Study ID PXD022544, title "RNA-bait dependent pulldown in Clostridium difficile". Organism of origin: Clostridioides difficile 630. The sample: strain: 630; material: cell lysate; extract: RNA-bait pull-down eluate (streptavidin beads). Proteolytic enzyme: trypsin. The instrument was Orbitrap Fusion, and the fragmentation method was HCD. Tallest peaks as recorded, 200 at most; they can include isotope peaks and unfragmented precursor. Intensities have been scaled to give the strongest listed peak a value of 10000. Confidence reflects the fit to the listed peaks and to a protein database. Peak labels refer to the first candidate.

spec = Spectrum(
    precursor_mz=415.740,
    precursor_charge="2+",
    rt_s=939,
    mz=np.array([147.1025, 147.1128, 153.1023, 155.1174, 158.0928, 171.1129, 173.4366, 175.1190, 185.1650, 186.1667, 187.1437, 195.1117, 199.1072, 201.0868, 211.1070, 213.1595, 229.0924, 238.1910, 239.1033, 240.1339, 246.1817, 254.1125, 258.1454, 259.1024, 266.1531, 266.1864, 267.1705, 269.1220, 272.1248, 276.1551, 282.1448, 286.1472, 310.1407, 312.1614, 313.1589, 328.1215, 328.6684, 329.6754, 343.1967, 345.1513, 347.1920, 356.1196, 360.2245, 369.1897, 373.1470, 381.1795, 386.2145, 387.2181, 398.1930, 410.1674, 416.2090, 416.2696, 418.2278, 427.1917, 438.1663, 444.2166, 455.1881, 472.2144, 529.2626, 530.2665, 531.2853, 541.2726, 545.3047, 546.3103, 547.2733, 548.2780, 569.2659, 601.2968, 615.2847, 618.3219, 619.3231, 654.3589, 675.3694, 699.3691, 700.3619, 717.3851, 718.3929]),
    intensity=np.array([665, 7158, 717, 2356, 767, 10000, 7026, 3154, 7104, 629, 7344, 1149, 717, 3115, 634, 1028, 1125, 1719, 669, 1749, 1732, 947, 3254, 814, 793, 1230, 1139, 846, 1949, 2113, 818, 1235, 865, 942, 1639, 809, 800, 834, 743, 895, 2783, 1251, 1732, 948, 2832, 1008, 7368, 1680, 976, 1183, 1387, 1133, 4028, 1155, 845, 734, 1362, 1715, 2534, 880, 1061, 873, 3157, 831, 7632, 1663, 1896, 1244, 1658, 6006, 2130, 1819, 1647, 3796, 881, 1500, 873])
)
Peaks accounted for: 147.1128 [y1]; 246.1817 [y2]; 360.2245 [y3]; 531.2853 [y5]; 618.3219 [y6]; 717.3851 [y7]; 213.1595 [b2]; 343.1967 [y3-NH3]; 601.2968 [y6-NH3]; 700.3619 [y7-NH3]; 185.1650 [a2]; 259.1024 [internal SGN]; 373.1470 [internal SGNN]; 186.1667 [a2+i]; 619.3231 [y6+i]; 718.3929 [y7+i]
Possible sequences: {"IVSGNNVK": "confident, 99%"}
Molecular formula: C35H63N11O12
Explained intensity: 24%
Bonds covered: 6 of 7
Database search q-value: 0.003
Organism: Clostridioides difficile
Order not fixed by the main ion series: G4-N5